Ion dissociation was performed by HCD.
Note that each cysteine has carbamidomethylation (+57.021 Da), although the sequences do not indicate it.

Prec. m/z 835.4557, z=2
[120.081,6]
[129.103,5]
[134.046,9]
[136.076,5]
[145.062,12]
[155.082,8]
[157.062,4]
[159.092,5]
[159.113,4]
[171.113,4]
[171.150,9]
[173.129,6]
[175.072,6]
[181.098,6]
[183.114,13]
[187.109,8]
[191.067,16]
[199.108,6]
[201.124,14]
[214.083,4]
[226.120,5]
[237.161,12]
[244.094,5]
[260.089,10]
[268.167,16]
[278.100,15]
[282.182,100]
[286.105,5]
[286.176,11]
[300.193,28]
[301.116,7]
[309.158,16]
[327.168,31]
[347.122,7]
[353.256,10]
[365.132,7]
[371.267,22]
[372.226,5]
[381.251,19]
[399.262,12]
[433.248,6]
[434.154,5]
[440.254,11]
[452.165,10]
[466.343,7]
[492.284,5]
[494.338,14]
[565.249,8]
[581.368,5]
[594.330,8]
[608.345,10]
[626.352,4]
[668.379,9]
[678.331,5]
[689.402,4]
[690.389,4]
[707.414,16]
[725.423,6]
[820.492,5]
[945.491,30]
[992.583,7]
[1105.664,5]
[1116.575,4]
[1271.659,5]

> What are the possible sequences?
ISVVPTQPGLLLSSSGD (99%)

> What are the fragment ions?
134.046 y(1) | 145.062 int(SG) | 155.082 int(PG) | 157.062 int(SS-H2O) | 159.113 int(SV-CO) | 171.113 int(GL) | 173.129 a(2) | 175.072 int(SS) | 181.098 int(PT-H2O) | 183.114 b(2)-H2O | 187.109 int(SV) | 191.067 y(2) | 199.108 int(PT) | 201.124 b(2) | 226.120 int(QP) | 260.089 y(3)-H2O | 268.167 int(PGL) | 278.100 y(3) | 282.182 b(3)-H2O | 286.176 int(SVV) | 300.193 b(3) | 309.158 int(PTQ-H2O) | 327.168 int(PTQ) | 347.122 y(4)-H2O | 365.132 y(4) | 371.267 a(4) | 381.251 b(4)-H2O | 399.262 b(4) | 434.154 y(5)-H2O | 452.165 y(5) | 494.338 int(PGLLL) | 565.249 y(6) | 581.368 int(PGLLLS) | 594.330 int(PTQPGL) | 678.331 y(7) | 707.414 b(7)-H2O | 725.423 b(7) | 945.491 y(10) | 992.583 b(10) | 1105.664 b(11) | 1271.659 y(13)

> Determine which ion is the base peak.
The peak at m/z 282.182 is the ion b(3)-H2O, which here means the first 3 residues (ISV), charge 1+ after loss of water.